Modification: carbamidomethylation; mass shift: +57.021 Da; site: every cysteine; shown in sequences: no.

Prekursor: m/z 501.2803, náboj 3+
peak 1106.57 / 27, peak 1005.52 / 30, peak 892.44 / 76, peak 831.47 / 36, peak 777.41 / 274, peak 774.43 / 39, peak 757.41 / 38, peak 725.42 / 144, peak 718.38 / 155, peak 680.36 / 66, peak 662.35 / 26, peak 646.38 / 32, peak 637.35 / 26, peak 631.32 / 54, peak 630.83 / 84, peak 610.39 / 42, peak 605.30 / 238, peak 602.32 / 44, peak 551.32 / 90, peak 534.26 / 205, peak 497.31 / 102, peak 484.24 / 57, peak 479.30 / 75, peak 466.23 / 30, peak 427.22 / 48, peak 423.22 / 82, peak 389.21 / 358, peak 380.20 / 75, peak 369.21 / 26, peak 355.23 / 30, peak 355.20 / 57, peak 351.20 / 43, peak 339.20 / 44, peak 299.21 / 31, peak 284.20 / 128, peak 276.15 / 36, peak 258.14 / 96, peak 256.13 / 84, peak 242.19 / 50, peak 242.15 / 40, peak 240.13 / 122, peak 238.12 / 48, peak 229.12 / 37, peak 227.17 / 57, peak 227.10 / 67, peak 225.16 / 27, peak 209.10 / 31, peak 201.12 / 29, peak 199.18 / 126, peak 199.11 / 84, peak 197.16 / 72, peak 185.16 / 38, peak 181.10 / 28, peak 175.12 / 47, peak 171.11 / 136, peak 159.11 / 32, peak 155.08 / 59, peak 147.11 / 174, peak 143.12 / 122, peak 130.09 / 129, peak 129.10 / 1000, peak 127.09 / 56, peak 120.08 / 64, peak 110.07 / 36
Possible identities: {"KLGPTLDPEKFEK": "99%"}
Modified residues: none
Molecular formula: C69H112N16O21
Theoretical neutral mass: 1500.8188 Da
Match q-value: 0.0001
Neutral mass: 1500.819 Da
Fragment assignments: 129.10 = y1-H2O | 389.21 = y6^2+ | 777.41 = y6 | 147.11 = y1 | 725.42 = b7 | 130.09 = y1-NH3 | 497.31 = b5 | 258.14 = y2-H2O | 551.32 = y4 | 256.13 = GPT internal | 630.83 = y11^2+ | 423.22 = y3 | 892.44 = y7 | 380.20 = y6-H2O^2+ | 479.30 = b5-H2O | 680.36 = y5 | 120.08 = immonium F | 355.20 = PEK internal | 242.19 = b2 | 238.12 = GPT-H2O internal | 427.22 = PTLD internal | 602.32 = y10^2+ | 610.39 = b6 | 276.15 = y2 | 299.21 = b3 | 1005.52 = y8 | 225.16 = b2-NH3 | 1106.57 = y9 | 369.21 = LGPT internal | 662.35 = y5-H2O

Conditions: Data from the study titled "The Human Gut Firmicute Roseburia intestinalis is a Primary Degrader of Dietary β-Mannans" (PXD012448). Sample origin: Roseburia intestinalis L1-82. Conditions of this sample: strain: L1-82; genome: PRJNA30005; medium: YCFA with 0.5% glucose; time: mid-exponential phase. Digestion protease: trypsin. Instrument: Q Exactive (fragmentation by HCD).